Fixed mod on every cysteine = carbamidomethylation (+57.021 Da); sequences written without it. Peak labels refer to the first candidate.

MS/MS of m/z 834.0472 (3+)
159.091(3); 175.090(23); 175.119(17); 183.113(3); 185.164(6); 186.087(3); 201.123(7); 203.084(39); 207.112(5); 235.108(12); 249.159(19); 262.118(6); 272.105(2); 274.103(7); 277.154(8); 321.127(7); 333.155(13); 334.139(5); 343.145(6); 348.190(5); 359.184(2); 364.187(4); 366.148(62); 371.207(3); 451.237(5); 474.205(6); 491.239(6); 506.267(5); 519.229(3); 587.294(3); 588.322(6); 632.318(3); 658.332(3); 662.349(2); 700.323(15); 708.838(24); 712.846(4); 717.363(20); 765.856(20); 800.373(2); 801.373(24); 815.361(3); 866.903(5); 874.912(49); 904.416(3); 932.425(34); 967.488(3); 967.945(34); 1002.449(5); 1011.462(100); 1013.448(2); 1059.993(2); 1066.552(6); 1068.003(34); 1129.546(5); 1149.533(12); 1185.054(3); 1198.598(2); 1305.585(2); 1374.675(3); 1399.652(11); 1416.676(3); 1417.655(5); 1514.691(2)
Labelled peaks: 175.119 y1+, 588.322 y5+, 717.363 y6+, 359.184 y6++, 1416.676 y13+, 708.838 y13++, 765.856 y14++, 801.373 y15++, 874.912 y16++, 932.425 y17++, 967.945 y18++, 1011.462 y19++, 1068.003 y20++, 1149.533 y21++, 1185.054 y22++, 203.084 b2+, 366.148 b3+, 815.361 y7-NH3+, 1399.652 y13-NH3+, 1002.449 y19-H2O++, 175.090 a2+, 183.113 int(LS-H2O), 186.087 int(AN), 201.123 int(LS), 207.112 int(AY-CO), 235.108 int(AY), 249.159 int(YL-CO), 274.103 int(SAD), 277.154 int(YL), 333.155 int(FAN), 334.139 int(ADF), 348.190 int(AYL), 364.187 int(YLS)
Best match: MAYLSADFANPTGETVDEAGRER
Est. probability: 99%
PTMs: none; Chemical formula: C105H162N30O39S; Calculated mass: 2499.1336 Da; Explained intensity: 82%; Cleavages seen: 13 of 22; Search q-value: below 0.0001; Protein match: Aminotransferase, classes I and II (SPO3230, Q5LNH5); Position in protein: 169-191; Organism: Ruegeria pomeroyi; Measured neutral mass: 2499.120 Da; Order not fixed by the main ion series: P11-D17, A19-E22

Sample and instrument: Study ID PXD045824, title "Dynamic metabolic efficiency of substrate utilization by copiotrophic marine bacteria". Species in the dataset: Alteromonas macleodii and Ruegeria pomeroyi DSS-3. Recorded for this sample: strain: DSS-3; material: cells; medium: acetate. Proteins were proteolysed with trypsin. Measurements were performed with Orbitrap Fusion as the instrument.